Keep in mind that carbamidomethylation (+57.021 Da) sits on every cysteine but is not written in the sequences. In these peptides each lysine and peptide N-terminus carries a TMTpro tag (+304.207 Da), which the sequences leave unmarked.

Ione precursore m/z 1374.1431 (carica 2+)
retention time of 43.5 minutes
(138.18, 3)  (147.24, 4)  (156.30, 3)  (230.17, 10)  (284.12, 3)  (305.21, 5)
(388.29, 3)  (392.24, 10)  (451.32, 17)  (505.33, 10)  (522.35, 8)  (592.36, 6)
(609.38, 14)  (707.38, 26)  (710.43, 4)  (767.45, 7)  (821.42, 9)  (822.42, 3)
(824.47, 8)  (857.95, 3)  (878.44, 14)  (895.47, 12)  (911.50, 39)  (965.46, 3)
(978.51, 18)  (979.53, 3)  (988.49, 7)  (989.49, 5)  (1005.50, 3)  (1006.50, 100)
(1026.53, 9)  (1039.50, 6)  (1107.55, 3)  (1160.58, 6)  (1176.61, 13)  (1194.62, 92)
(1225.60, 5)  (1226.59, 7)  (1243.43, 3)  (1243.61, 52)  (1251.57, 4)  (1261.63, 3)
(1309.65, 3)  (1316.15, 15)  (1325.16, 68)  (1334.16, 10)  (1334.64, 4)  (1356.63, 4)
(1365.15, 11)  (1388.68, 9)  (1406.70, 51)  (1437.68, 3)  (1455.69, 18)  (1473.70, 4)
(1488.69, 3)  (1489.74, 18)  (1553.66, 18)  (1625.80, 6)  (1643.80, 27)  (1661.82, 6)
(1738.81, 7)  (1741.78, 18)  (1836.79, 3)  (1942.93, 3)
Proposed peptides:
1. SLSDNGQPGT(ph)PDPADSGGTSAK, 0.99
Elemental formula: C98[13C]14H182N27[15N]4O46P | Theoretical neutral mass: 2746.2944 Da | Error: -8.3 ppm | Intensity explained: 85% | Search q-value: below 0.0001 | Taxon: Homo sapiens | Measured neutral mass: 2746.272 Da | Residues whose order the peaks leave open: P8-G9, P13-A14
Peak assignments: y1 451.32; y2 522.35; y3 609.38; y4 710.43; y5 767.45; y6 824.47; y7 911.50; y8 1026.53; y10 1194.62; y11 1309.65; y12 1406.70; y15 1741.78; b1 392.24; b2 505.33; b3 592.36; b4 707.38; b5 821.42; b6 878.44; b7 1006.50; b9 1160.58; b12 1553.66; b15 1836.79; y10-H2O 1176.61; y12-H2O 1388.68; y13-H3PO4 1489.74; y15-H3PO4 1643.80; y18-H3PO4 1942.93; b7-H2O 988.49; b7-NH3 989.49; b10-H3PO4 1243.61; b12-H3PO4 1455.69; b15-H3PO4 1738.81; a7 978.51; precursor-H3PO4++ 1325.16; precursor-H2O++ 1365.15; int(DPA) 284.12; cleaved tag 305.21

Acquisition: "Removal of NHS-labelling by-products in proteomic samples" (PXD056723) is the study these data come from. Species in the dataset: Homo sapiens and Bos taurus. Enzymatic digestion was performed using trypsin. Mass spectrometer: Orbitrap Ascend. Fragmentation method: HCD.